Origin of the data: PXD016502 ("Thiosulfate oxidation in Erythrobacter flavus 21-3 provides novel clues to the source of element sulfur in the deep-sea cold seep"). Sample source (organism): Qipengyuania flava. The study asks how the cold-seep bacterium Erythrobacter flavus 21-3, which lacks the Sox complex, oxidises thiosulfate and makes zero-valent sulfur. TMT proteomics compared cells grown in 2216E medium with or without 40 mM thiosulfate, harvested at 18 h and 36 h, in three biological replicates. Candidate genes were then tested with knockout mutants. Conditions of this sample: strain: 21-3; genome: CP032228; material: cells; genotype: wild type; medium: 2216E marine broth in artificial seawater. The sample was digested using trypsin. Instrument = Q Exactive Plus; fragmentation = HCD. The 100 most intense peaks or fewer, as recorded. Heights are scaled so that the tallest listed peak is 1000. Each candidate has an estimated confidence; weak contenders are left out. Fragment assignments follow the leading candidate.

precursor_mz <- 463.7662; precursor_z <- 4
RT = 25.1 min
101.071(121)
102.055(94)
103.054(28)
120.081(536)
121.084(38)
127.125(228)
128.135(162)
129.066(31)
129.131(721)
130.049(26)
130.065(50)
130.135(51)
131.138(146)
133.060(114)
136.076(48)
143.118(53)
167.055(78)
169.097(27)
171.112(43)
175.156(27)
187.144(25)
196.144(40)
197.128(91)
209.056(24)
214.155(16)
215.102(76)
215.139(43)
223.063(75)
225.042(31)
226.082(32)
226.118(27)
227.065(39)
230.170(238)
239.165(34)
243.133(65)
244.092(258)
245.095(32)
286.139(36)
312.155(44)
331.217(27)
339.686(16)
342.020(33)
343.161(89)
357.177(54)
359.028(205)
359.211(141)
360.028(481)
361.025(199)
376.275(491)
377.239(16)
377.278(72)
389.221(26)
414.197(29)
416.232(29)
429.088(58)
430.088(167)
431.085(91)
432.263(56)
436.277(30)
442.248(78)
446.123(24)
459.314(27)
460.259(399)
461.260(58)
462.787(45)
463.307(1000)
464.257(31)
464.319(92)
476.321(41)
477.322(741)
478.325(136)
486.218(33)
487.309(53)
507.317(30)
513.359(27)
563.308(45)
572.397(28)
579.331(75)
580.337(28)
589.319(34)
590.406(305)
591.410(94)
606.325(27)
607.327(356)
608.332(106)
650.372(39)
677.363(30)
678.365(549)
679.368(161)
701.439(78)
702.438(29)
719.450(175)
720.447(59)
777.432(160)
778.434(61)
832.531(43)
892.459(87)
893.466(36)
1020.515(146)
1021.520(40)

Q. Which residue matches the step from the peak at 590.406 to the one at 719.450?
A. Gap 129.044: glutamate (E), residue mass 129.043.

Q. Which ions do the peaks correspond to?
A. 376.275 y1 +K(+229.16), 477.322 y2 +T, 239.165 y2^2, 590.406 y3 +I, 719.450 y4 +E, 832.531 y5 +I, 359.211 b1 +(+229.16)-E, 460.259 b2 +T, 607.327 b3 +F, 678.365 b4 +A, 777.432 b5 +V, 892.459 b6 +D, 1020.515 b7 +Q, 459.314 y2-H2O, 572.397 y3-H2O, 701.439 y4-H2O, 442.248 b2-H2O, 589.319 b3-H2O, 331.217 a1, 432.263 a2, 579.331 a3, 650.372 a4, 143.118 int AV-CO, 171.112 int AV, 187.144 int IT-CO, 197.128 int IT-H2O, 215.102 int VD, 215.139 int IT, 243.133 int IE, 244.092 int DQ, 286.139 int AVD, 343.161 int VDQ, 357.177 int DQI, 414.197 int AVDQ, 486.218 int DQIE, 101.071 imm. Q, 102.055 imm. E, 120.081 imm. F, 230.170 intact tag, 127.125 reporter, 128.135 reporter, 129.131 reporter, 130.135 reporter, 131.138 reporter, 121.084 imm. F 13C, 245.095 int DQ 13C, 377.278 y1 13C, 461.260 b2 13C, 478.325 y2 13C, 580.337 a3 13C, 591.410 y3 13C, 608.332 b3 13C, 679.368 b4 13C, 702.438 y4-H2O 13C, 720.447 y4 13C, 778.434 b5 13C, 893.466 b6 13C, 1021.520 b7 13C

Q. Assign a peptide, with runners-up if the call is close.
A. (+229.16)-ETFAVDQIEITK(+229.16) (prob. 99%)

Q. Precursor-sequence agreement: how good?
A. Computed m/z 463.7672, giving -2.1 ppm error.

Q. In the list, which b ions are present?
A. b1, b2, b3, b4, b5, b6 and b7.

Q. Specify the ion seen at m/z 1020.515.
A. The ion at m/z 1020.515 is b7, corresponding to the first 7 residues (ETFAVDQ), charge 1+.